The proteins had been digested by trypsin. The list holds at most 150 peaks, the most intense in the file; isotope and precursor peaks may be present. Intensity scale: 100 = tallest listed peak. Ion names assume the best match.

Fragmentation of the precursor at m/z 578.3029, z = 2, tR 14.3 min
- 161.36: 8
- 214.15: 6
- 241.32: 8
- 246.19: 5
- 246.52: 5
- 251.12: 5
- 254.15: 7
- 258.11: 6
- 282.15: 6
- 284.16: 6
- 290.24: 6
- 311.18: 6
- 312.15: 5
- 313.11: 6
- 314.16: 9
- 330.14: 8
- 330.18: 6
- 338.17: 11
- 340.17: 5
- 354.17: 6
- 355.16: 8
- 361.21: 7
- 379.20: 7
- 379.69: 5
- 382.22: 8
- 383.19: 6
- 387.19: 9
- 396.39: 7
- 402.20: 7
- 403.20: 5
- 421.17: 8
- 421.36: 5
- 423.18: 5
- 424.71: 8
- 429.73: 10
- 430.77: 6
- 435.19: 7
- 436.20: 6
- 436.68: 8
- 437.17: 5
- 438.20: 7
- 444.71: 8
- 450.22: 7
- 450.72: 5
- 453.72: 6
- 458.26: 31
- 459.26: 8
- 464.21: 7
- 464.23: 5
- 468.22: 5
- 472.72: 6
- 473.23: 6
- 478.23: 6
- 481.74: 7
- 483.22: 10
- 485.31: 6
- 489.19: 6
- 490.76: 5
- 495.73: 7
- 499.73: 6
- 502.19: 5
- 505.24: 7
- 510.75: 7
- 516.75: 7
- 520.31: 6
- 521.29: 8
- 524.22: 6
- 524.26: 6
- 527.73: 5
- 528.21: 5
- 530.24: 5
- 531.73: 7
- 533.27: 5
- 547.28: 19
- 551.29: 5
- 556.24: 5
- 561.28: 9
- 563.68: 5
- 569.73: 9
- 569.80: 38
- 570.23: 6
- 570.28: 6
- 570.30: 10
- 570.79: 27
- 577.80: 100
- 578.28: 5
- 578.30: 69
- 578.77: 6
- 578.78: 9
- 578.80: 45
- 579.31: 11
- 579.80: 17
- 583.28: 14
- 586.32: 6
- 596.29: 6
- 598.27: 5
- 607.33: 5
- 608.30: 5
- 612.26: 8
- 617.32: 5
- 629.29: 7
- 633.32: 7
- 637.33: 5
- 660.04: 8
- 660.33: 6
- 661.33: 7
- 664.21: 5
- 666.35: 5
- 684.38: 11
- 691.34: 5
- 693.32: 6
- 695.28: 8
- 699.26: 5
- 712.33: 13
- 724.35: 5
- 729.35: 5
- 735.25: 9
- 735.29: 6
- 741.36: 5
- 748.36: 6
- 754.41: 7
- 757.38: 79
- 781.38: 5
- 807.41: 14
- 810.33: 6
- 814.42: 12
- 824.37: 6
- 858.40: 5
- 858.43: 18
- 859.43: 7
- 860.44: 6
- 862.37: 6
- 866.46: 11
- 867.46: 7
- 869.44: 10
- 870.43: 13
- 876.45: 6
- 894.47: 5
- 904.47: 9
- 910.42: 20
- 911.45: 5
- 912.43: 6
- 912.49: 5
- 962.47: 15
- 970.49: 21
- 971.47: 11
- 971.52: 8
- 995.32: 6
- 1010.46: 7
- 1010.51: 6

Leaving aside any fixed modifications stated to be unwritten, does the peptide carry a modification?
Yes, it bears carbamidomethylation on the N-terminus.

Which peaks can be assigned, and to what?
361.21 -> y3+, 402.20 -> b3+, 458.26 -> y4+, 473.23 -> b4+, 569.80 -> precursor-NH3++, 570.28 -> b5+, 570.30 -> precursor-NH3++ iso1, 578.30 -> precursor++, 578.80 -> precursor++ iso1, 579.31 -> precursor++ iso2, 586.32 -> y5+, 666.35 -> y6-NH3+, 754.41 -> y7+, 869.44 -> y8+, 910.42 -> b8+, 970.49 -> y9+

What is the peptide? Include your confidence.
* [Carbamidomethyl]-KTDAPQPDVK, fairly confident

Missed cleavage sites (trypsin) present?
Cleavage did not occur after K1; the total is 1.